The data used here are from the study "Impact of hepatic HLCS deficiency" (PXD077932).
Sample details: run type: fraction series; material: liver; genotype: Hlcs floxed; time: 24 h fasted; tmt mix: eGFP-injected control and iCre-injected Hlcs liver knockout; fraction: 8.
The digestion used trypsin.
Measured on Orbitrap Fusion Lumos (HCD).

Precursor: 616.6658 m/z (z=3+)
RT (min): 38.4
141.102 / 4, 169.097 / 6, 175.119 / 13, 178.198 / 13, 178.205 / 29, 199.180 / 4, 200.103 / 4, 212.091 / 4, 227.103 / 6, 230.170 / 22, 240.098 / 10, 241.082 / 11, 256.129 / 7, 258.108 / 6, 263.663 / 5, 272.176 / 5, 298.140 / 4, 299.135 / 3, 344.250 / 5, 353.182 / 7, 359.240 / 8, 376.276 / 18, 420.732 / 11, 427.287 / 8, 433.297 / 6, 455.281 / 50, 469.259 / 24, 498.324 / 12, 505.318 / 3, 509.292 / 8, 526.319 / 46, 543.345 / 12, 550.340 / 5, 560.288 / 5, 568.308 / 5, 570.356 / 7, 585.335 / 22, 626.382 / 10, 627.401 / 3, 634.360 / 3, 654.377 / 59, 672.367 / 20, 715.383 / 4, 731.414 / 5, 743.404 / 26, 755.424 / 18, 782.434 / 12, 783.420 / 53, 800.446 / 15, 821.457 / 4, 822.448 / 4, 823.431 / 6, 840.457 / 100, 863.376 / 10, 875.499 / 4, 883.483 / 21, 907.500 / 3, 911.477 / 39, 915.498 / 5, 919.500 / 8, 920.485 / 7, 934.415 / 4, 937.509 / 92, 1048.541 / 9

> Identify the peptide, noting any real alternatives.
[+229.1629]-PQAQEQPPASPEALR
Posterior probability: 99%
Could also be: -

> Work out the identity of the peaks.
m/z 141.102: internal PA-CO
m/z 169.097: internal PA
m/z 175.119: y1
m/z 200.103: internal QA
m/z 227.103: internal PE
m/z 230.170: tag ion
m/z 240.098: internal QE-H2O
m/z 256.129: internal PAS
m/z 258.108: internal QE
m/z 298.140: internal PEA
m/z 353.182: internal PPAS
m/z 359.240: y3
m/z 420.732: y8++
m/z 427.287: a2
m/z 455.281: b2
m/z 469.259: y9++
m/z 498.324: a3
m/z 509.292: b3-NH3
m/z 526.319: b3
m/z 568.308: y5-NH3
m/z 585.335: y5
m/z 626.382: a4
m/z 654.377: b4
m/z 672.367: y6
m/z 743.404: y7
m/z 755.424: a5
m/z 783.420: b5
m/z 822.448: y8-H2O
m/z 823.431: y8-NH3
m/z 840.457: y8
m/z 883.483: a6
m/z 911.477: b6
m/z 919.500: y9-H2O
m/z 920.485: y9-NH3
m/z 937.509: y9
m/z 1048.541: y10-NH3

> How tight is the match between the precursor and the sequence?
Using the theoretical m/z of 616.6653, one obtains an error of +0.8 ppm.

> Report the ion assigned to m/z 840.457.
m/z 840.457 is due to y8, that is, the last 8 residues (PASPEALR), charge 1+.

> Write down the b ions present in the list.
b2, b3, b4, b5 and b6.